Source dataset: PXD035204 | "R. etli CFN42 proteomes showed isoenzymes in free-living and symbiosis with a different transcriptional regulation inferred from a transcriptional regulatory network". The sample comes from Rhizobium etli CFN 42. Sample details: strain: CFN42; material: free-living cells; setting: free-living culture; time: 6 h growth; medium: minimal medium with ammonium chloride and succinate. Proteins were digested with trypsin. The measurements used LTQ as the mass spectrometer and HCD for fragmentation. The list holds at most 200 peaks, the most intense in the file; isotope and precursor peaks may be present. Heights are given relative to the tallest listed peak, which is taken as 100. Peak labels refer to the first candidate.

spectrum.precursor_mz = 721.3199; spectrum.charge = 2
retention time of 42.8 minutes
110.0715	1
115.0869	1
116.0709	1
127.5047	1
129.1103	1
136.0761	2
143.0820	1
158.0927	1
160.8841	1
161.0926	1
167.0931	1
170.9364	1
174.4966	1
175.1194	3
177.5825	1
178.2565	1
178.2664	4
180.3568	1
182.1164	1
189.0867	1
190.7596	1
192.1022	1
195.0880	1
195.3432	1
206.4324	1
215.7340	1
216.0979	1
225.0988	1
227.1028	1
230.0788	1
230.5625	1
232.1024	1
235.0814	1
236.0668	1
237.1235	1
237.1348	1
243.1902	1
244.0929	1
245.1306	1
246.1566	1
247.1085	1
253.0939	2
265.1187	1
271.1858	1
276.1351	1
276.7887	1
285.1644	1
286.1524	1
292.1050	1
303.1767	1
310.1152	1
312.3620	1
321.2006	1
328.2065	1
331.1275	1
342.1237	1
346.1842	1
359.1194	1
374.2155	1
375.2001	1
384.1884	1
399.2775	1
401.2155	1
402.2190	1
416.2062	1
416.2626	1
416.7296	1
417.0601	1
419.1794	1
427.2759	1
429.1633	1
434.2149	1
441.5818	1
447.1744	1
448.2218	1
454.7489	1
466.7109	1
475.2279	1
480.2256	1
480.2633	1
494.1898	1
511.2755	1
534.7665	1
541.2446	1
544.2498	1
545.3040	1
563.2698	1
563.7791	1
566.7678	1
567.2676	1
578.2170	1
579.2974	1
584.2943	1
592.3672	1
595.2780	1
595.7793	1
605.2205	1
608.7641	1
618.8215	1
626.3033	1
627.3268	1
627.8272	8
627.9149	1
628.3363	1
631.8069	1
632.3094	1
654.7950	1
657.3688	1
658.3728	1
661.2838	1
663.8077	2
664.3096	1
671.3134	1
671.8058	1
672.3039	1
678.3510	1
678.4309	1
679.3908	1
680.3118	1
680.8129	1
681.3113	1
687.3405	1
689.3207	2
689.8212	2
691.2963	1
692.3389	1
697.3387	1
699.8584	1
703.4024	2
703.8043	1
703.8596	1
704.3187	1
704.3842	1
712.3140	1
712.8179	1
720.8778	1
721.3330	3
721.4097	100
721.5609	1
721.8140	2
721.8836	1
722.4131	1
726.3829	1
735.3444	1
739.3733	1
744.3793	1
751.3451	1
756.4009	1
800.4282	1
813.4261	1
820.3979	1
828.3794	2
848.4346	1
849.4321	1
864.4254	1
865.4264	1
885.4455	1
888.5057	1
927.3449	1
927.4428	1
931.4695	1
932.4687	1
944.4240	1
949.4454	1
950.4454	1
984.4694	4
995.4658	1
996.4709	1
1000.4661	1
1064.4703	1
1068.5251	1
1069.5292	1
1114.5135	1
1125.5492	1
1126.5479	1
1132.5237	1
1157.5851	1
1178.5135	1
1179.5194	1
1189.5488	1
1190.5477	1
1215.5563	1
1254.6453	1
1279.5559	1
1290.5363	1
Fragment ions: 175.1194 -> y1; 689.3207 -> p-64^2; 253.0939 -> b2; 689.8212 -> p-64^2 isotope; 663.8077 -> y12^2; 931.4695 -> y9-64; 995.4658 -> y9; 1125.5492 -> y11-64; 1114.5135 -> y10-18; 664.3096 -> y12^2 isotope; 310.1152 -> b3; 712.3140 -> p-18^2; 246.1566 -> y2; 1189.5488 -> y11; 1068.5251 -> y10-64; 1126.5479 -> y11-64 isotope; 932.4687 -> y9-64 isotope; 680.3118 -> y6; 631.8069 -> y12-64^2; 225.0988 -> a2; 1132.5237 -> y10; 447.1744 -> b4; 419.1794 -> a4; 864.4254 -> y8; 712.8179 -> p-18^2 isotope; 800.4282 -> y8-64; 1190.5477 -> y11 isotope; 110.0715 -> H immonium; 595.2780 -> y11^2; 632.3094 -> y12-64^2 isotope; 996.4709 -> y9 isotope; 751.3451 -> y7; 566.7678 -> y10^2; 578.2170 -> b5; 292.1050 -> b3-18; 567.2676 -> y10^2 isotope; 687.3405 -> y7-64; 1069.5292 -> y10-64 isotope; 691.2963 -> b6; 865.4264 -> y8 isotope; 158.0927 -> y1-17; 375.2001 -> y3; 595.7793 -> y11^2 isotope; 235.0814 -> b2-18; 534.7665 -> y10-64^2; 681.3113 -> y6 isotope; 429.1633 -> b4-18
Assignment: DHGHMLATGM(ox)EAR (prob. 98%)
Formula: C57H92N20O20S2 | Error: +1.0 ppm | Share of listed intensity explained: 15% | Bonds covered: 10 of 12 | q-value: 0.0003 | Protein match: Pyruvate dehydrogenase E1 component subunit alpha (pdhA1, Q2K8W7) | Residues: 95-107 | Measured neutral mass: 1440.625 Da